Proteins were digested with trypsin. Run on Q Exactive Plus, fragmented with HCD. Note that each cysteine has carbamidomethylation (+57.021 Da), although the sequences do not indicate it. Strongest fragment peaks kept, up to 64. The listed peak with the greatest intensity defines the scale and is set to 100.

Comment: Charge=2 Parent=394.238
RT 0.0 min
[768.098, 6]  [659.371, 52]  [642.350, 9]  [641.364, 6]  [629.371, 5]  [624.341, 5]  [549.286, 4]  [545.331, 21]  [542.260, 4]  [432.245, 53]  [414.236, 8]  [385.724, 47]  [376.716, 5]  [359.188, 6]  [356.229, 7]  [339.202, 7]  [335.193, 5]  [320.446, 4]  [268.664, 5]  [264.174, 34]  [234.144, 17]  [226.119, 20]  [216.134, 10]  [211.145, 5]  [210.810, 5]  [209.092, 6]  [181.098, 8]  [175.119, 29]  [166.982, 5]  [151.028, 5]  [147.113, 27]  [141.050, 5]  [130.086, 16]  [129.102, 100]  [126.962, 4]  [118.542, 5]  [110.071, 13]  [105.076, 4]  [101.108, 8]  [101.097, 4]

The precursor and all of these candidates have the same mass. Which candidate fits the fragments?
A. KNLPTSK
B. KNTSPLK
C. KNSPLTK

It is A, KNLPTSK. b and y ions matched: 8 for A, 4 for B and 4 for C.

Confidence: 99%
Peak labels:
147.11 → y1
234.14 → y2
335.19 → y3
432.25 → y4
545.33 → y5
659.37 → y6
356.23 → b3
641.36 → b6
129.10 → y1-H2O
130.09 → y1-NH3
216.13 → y2-H2O
414.24 → y4-H2O
642.35 → y6-NH3
226.12 → b2-NH3
339.20 → b3-NH3
268.66 → b5-H2O++
624.34 → b6-NH3
101.11 → a1
385.72 → parent-NH3++
211.15 → LP internal